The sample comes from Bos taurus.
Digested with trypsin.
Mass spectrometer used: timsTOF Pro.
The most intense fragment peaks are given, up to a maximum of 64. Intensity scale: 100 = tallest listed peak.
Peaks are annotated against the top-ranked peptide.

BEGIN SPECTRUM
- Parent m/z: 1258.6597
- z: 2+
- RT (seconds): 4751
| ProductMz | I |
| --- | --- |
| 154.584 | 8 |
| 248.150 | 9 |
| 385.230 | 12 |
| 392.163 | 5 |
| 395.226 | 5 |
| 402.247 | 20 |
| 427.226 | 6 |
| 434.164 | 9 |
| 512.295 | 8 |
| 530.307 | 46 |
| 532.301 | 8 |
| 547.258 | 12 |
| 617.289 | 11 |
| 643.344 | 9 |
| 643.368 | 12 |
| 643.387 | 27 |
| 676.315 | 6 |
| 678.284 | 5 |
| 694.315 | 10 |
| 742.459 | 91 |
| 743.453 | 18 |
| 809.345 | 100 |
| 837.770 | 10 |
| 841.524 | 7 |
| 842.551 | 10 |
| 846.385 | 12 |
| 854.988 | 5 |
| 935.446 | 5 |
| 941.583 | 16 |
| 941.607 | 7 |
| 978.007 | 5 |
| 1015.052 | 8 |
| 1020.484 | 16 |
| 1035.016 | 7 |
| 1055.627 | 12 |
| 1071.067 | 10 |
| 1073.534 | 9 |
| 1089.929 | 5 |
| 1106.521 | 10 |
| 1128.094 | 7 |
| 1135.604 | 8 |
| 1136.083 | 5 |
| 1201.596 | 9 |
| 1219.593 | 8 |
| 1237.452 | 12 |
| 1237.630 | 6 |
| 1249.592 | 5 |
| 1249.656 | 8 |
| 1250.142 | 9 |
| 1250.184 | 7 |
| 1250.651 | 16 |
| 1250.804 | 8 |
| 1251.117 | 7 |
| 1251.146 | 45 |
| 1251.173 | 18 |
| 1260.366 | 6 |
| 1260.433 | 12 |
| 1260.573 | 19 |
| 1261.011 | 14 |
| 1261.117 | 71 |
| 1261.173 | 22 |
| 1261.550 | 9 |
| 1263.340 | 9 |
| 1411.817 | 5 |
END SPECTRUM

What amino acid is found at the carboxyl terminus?
R (arginine).

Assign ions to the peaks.
402.247  y3
530.307  y4
643.387  y5
742.459  y6
841.524  y7
1055.627  y9
1071.067  y19^2
1135.604  y20^2
547.258  b5
694.315  b6
809.345  b7
1106.521  b10
1219.593  b11
512.295  y4-18
676.315  b6-18
1201.596  b11-18
1249.656  precursor-18^2
1250.142  precursor-17^2
1250.651  precursor-17^2+i
1251.146  precursor-17^2+2i

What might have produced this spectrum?
VFENGFDPLSLQNDVVVLQLNR (0.99)

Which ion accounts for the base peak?
mz=809.345; ion=b7; description=the first 7 residues (VFENGFD), charge 1+